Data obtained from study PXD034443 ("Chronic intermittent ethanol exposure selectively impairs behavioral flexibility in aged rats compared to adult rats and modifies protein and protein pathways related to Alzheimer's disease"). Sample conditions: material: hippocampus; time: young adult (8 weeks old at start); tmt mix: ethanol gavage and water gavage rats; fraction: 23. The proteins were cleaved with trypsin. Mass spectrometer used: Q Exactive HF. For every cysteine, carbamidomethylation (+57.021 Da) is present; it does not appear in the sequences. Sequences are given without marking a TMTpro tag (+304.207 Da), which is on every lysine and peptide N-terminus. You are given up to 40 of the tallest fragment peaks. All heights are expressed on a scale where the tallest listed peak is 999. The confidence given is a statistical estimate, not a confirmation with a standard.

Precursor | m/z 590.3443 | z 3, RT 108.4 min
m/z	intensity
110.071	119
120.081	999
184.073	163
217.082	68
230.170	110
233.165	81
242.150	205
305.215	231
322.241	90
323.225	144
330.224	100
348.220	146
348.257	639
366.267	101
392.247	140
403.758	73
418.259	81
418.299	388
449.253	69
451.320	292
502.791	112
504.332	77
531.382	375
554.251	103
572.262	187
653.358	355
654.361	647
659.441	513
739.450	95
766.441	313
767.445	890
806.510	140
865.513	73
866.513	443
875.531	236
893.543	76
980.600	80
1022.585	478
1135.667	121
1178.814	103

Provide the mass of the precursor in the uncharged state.
1768.011 Da [(m/z − 1.00728) × 3].

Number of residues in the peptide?
It has 12 residues.

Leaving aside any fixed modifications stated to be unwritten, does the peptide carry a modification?
None to report.

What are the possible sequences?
{"LIQFSEILQFLN": "99%"}

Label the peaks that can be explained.
ion	m/z
imm(F)	120.081
cleaved tag	305.215
b1	418.299
b2	531.382
b3	659.441
b4	806.510
b5-H2O	875.531
b5	893.543
b6	1022.585
b7	1135.667

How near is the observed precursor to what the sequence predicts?
Calculated m/z: 590.3438; error: +0.9 ppm.

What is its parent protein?
Calcium-activated potassium channel subunit alpha-1 (Kcnma1, Q62976), residues 280 to 291.